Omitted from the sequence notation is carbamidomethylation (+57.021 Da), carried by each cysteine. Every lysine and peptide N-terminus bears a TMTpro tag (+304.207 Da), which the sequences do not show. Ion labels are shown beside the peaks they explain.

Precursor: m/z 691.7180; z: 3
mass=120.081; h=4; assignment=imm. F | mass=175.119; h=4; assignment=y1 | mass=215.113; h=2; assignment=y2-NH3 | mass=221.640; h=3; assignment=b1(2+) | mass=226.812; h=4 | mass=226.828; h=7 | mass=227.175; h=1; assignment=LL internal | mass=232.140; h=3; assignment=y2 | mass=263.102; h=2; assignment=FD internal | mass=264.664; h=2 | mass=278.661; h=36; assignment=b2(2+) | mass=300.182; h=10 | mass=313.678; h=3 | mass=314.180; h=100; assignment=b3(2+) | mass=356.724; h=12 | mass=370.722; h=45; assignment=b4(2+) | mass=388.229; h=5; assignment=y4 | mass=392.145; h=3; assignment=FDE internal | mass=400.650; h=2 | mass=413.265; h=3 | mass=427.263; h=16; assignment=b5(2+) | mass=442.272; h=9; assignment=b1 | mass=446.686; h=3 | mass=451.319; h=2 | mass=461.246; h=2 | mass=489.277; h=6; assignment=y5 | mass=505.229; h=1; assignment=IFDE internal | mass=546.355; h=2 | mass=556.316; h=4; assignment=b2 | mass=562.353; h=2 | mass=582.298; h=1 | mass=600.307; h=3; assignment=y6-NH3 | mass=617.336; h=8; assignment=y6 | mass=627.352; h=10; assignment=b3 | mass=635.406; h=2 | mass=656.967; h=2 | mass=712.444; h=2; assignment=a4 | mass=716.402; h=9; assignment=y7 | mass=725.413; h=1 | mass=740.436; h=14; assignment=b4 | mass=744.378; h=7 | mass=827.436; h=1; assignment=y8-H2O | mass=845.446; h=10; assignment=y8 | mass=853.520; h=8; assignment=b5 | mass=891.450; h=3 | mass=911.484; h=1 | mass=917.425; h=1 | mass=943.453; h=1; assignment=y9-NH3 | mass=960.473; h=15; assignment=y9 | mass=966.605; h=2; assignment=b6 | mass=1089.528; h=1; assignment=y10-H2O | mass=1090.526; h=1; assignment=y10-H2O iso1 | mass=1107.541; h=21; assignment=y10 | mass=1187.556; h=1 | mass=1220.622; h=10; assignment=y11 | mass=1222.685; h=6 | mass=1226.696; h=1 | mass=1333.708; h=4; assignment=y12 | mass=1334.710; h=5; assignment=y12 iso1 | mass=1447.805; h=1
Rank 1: HNALLIFDEVQTGVGR
How sure: 0.99
Precursor mass error: -0.8 ppm; Bond coverage: 14 of 15; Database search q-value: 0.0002; Measured neutral mass: 2072.132 Da

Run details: Digestion was done with trypsin. Acquisition instrument: Orbitrap Fusion Lumos.